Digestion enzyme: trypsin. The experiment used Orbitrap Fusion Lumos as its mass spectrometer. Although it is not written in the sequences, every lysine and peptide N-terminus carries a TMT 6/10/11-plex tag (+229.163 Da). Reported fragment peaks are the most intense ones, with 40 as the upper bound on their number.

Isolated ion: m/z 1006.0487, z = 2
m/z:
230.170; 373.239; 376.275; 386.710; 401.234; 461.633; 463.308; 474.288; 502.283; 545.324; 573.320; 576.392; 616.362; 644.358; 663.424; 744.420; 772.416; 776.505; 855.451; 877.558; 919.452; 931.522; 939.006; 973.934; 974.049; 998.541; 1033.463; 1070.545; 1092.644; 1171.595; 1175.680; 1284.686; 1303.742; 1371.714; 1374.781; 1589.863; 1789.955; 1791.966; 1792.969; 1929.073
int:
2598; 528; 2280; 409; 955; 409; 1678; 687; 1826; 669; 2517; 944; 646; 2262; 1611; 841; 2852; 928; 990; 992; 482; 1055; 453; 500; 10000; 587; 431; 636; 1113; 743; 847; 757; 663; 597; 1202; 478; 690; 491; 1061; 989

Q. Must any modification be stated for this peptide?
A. Yes, it carries oxidation on M7.

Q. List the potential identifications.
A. GNTAAQM(ox)SQTLSLSK
Conf.: 0.99
Lower-ranked matches: -

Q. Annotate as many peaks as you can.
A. 230.170: tag ion | 373.239: a2 | 376.275: y1 | 401.234: b2 | 463.308: y2 | 474.288: a3 | 502.283: b3 | 545.324: a4 | 573.320: b4 | 576.392: y3 | 616.362: a5 | 644.358: b5 | 663.424: y4 | 744.420: a6 | 772.416: b6 | 776.505: y5 | 855.451: b7-CH4SO | 877.558: y6 | 919.452: b7 | 974.049: precursor-CH4SO^2 | 1070.545: b9-CH4SO | 1092.644: y8 | 1171.595: b10-CH4SO | 1175.680: y9-CH4SO | 1303.742: y10-CH4SO | 1371.714: b12-CH4SO | 1374.781: y11-CH4SO

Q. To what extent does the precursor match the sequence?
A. Error in ppm: +0.4 (calculated m/z 1006.0483).

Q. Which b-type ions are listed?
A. b2, b3, b4, b5, b6 and b7.

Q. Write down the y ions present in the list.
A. y1, y2, y3, y4, y5, y6 and y8.